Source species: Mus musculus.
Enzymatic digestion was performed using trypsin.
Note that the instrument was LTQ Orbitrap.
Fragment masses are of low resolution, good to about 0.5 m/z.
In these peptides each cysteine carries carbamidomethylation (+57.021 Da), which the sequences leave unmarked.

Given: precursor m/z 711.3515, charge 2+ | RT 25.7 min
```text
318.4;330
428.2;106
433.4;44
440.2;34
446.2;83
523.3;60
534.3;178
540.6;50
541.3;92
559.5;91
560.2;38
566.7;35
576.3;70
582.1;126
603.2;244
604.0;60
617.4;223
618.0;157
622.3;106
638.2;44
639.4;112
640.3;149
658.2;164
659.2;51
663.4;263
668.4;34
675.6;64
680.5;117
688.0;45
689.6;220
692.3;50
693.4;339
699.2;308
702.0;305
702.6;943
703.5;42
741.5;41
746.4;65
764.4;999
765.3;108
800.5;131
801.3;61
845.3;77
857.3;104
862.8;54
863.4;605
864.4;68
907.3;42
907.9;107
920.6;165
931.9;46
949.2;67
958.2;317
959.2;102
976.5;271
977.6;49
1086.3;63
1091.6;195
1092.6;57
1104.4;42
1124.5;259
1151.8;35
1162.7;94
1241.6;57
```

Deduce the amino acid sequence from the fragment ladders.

The neutral mass of the precursor (m/z 711.3515, 2+) is 1420.688 Da.

y fragments, read from the C-terminus, starting with one water and one proton (19.018):
y2 318.4: +299.4 = possibly L/I + W (order not shown)
y4 534.3: +215.9 = possibly D + T, or E + S (order not shown)
y5 663.4: +129.1 = E
y6 764.4: +101.0 = T
y7 863.4: +99.0 = V
y8 976.5: +113.1 = L/I
y9 1091.6: +115.1 = D
y10 1162.7: +71.1 = A
Taking the last y ion from MH+ leaves 259.0 = possibly C(+57.02) + V, or K/Q + M (order not shown)

The b ions, taken from the N-terminus, build up from a proton (1.007):
b 446.2: +445.2 = an unassigned stretch
b 1104.4: +658.2 = an unassigned stretch
b 1241.6: +137.2 = H
Taking water and the last b ion from MH+ leaves 162.1 = an unassigned stretch

The steps fix [gap 259.0]ADLVTE[gap 215.9]H[gap 162.1], where a mass stands for residues that they leave open. Leu and Ile weigh the same, so both are written L.

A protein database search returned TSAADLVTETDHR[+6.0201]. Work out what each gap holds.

- TSA: calculated 259.117, observed 259.0
- TD: calculated 216.075, observed 215.9
- R[+6.0201]: calculated 162.121, observed 162.1
Peptide mass: 1420.689 Da (calculated).

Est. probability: 99%
Fragment ions: 318.4 -> y2, 428.2 -> b5-H2O, 446.2 -> b5, 534.3 -> y4, 541.3 -> b6-H2O, 582.1 -> y10++, 617.4 -> y11++, 640.3 -> b7-H2O, 663.4 -> y5, 702.6 -> precursor-H2O++, 741.5 -> b8-H2O, 746.4 -> y6-H2O, 764.4 -> y6, 765.3 -> y6 13C, 863.4 -> y7, 864.4 -> y7 13C, 976.5 -> y8, 977.6 -> y8 13C, 1091.6 -> y9, 1092.6 -> y9 13C, 1104.4 -> b11, 1162.7 -> y10, 1241.6 -> b12